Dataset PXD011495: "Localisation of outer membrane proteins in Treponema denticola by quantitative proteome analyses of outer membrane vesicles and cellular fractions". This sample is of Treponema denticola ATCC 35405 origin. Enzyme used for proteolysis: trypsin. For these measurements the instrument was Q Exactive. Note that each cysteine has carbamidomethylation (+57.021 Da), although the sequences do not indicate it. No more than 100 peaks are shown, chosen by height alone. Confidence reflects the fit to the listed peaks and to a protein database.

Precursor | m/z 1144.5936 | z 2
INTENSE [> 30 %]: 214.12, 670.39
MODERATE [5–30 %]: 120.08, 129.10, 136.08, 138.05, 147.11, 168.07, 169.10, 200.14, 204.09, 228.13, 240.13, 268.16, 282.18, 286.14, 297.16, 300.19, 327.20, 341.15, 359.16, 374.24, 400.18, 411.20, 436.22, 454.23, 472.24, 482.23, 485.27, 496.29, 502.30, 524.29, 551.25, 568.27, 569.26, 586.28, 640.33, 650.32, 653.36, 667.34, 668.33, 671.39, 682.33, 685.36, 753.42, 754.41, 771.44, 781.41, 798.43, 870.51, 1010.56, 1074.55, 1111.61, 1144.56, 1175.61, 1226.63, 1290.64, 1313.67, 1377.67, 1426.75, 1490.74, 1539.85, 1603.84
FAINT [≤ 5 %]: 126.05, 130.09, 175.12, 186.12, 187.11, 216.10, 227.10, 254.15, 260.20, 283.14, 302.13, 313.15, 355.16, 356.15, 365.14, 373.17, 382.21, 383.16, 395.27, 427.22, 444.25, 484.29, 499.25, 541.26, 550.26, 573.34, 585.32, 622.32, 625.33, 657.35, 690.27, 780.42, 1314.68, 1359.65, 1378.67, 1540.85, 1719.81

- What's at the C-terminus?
  It is lysine (K).

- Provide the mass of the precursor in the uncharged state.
  Subtract 1.00728 from the m/z and multiply the result by 2: 2287.173 Da.

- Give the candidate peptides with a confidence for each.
  VNIGDSVIISDTGM[Oxidation]VTPAQNIK, 99%

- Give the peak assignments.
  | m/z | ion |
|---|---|
| 147.11 | y_1 |
| 260.20 | y_2 |
| 374.24 | y_3 |
| 502.30 | y_4 |
| 573.34 | y_5 |
| 670.39 | y_6 |
| 771.44 | y_7 |
| 870.51 | y_8 |
| 1074.55 | y_10 |
| 1175.61 | y_11 |
| 1290.64 | y_12 |
| 1377.67 | y_13 |
| 1490.74 | y_14 |
| 1603.84 | y_15 |
| 214.12 | b_2 |
| 327.20 | b_3 |
| 499.25 | b_5 |
| 586.28 | b_6 |
| 685.36 | b_7 |
| 798.43 | b_8 |
| 129.10 | y_1-H2O |
| 130.09 | y_1-NH3 |
| 484.29 | y_4-H2O |
| 485.27 | y_4-NH3 |
| 653.36 | y_6-NH3 |
| 753.42 | y_7-H2O |
| 754.41 | y_7-NH3 |
| 1010.56 | y_10-CH4SO |
| 1111.61 | y_11-CH4SO |
| 1226.63 | y_12-CH4SO |
| 1313.67 | y_13-CH4SO |
| 1359.65 | y_13-H2O |
| 1426.75 | y_14-CH4SO |
| 482.23 | b_5-NH3 |
| 568.27 | b_6-H2O |
| 569.26 | b_6-NH3 |
| 667.34 | b_7-H2O |
| 668.33 | b_7-NH3 |
| 780.42 | b_8-H2O |
| 781.41 | b_8-NH3 |
| 186.12 | a_2 |
| 657.35 | a_7 |
| 169.10 | PA internal |
| 187.11 | SV internal |
| 200.14 | NI-CO internal |
| 228.13 | NI internal |
| 282.18 | SVI-H2O internal |
| 286.14 | IGD internal |
| 297.16 | PAQ internal |
| 300.19 | SVI internal |
| 302.13 | DSV internal |
| 359.16 | GDSV internal |
| 373.17 | IGDS internal |
| 400.18 | NIGD internal |
| 411.20 | PAQN internal |
| 671.39 | y_6 isotope |
| 1314.68 | y_13-CH4SO isotope |
| 1378.67 | y_13 isotope |

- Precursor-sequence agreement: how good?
  The m/z should be 1144.5938 in theory, so the error is -0.1 ppm.